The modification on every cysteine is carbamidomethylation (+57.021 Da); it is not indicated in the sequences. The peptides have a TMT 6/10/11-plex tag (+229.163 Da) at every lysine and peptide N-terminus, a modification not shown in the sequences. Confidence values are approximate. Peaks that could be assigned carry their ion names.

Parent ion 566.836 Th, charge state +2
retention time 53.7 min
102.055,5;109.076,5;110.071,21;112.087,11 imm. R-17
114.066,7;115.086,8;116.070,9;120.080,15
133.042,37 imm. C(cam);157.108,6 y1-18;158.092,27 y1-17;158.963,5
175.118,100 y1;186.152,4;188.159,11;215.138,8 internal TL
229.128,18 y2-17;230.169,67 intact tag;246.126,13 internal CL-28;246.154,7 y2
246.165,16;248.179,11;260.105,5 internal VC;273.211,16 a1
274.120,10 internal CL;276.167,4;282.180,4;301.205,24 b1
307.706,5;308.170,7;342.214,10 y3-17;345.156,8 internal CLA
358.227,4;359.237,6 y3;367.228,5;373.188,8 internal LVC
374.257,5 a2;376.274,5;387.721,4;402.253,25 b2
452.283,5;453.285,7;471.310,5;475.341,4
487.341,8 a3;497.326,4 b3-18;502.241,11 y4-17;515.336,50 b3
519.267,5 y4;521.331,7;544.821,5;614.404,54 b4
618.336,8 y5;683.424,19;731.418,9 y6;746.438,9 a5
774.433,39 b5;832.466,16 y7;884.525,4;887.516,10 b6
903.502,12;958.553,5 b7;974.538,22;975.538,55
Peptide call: ATLVCLAR
Confidence: high
PTMs: only the fixed ones; Calculated mass: 1131.6637 Da; Matched intensity: 68%; Cleavages seen: 7 of 7; Measured neutral mass: 1131.657 Da

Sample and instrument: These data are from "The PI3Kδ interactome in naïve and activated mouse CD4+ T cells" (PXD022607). Sample: Mus musculus. Recorded for this sample: material: CD4+ T cell blasts; extract: streptavidin affinity purification; mixed: p110δ-AviTag vs control pull-down, unstimulated vs TCR-stimulated. The sample was digested using trypsin. Instrument: Q Exactive Plus; fragmentation: HCD.